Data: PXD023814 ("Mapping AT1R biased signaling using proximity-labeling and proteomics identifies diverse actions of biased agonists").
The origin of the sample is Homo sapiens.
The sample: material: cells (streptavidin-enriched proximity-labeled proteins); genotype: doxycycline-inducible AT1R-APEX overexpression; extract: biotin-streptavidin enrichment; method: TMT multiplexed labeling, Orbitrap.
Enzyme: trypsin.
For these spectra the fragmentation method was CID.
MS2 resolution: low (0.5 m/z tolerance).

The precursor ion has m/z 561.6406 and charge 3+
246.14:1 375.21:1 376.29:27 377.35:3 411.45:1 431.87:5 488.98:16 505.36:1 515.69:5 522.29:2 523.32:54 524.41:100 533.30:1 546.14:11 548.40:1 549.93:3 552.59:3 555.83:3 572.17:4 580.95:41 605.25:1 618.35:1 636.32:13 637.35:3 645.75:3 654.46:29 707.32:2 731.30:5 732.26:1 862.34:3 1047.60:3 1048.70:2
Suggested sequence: (tmt)-MSPDAMNALFK(tmt) - secure, 99%
Elemental formula: C69[13C]8H125N15[15N]2O20S2; Cleavages seen: 6 of 10; Precursor neutral mass: 1681.900 Da; Order not fixed by the main ion series: M1-A5
Explained peaks: y1 = 376.29, y2 = 523.32, y3 = 636.32, b5 = 731.30, b6 = 862.34, b6^2 = 431.87, b7^2 = 488.98, b8 = 1047.60, b8^2 = 524.41, b9^2 = 580.95, b10^2 = 654.46, p-H2O^3 = 555.83, y1 iso1 = 377.35, y3 iso1 = 637.35, b5 iso1 = 732.26, b8 iso1 = 1048.70